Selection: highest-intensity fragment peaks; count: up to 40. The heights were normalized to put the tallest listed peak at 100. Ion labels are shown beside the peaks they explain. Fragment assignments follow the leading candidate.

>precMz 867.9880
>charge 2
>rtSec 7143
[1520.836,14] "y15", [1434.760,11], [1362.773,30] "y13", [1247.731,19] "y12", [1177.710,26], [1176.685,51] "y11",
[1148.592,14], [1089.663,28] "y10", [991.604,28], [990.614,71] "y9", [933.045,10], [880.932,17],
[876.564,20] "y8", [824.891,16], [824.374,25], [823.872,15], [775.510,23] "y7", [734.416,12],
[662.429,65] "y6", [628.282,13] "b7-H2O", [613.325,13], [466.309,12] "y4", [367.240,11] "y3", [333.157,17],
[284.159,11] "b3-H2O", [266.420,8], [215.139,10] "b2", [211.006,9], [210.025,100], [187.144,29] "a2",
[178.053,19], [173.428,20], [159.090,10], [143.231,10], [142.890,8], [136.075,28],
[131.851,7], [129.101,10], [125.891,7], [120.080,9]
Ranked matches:
- TLSADASVNTLPVVVSR[Label:13C(6)], very strong
Molecular formula: C68[13C]6H129N21O26 | Calculated mass: 1733.9619 Da | Precursor mass error: -0.3 ppm | Explained intensity: 48% | Protein match: La-related protein 4B (LARP4B, Q92615) | Protein positions: 566-582 | Protein's organism: Homo sapiens | Measured neutral mass: 1733.961 Da | Residues the ladder does not order: T1-L2, S3-A4, P12-V13, V15-R17

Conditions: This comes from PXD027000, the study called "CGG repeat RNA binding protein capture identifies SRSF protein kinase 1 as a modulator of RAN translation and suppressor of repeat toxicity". Organism of origin: Homo sapiens. Sample details: strain: HEK293T; material: cells; extract: FLAG pull-down of PP7-tagged RNA. Protein digestion was performed with trypsin. How were the spectra acquired? On Orbitrap Fusion, using HCD.